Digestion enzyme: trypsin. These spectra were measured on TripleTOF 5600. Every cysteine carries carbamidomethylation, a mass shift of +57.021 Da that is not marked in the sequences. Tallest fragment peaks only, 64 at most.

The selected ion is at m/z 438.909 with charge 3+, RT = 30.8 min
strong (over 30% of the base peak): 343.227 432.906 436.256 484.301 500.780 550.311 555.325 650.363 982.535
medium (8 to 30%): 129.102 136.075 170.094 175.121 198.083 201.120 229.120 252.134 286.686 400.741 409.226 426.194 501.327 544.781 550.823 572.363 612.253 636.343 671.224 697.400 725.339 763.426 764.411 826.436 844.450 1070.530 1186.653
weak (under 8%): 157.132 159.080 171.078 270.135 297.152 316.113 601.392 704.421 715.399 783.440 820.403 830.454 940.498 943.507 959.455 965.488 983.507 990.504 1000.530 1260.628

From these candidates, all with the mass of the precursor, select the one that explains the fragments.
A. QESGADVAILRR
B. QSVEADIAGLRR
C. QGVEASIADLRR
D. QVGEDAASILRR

The answer is B.

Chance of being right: 99%
Annotation:
y1+ 175.121
y4+ 501.327
y5+ 572.363
y5++ 286.686
y6++ 343.227
y7++ 400.741
y8++ 436.256
y9++ 500.780
y10++ 550.311
y11+ 1186.653
y4-NH3+ 484.301
y7-NH3+ 783.440
y9-H2O+ 982.535
b2-H2O+ 198.083
b3-H2O+ 297.152
b4-H2O+ 426.194
b7-H2O+ 725.339
parent-H2O+++ 432.906
internal-VE 229.120
internal-EAD 316.113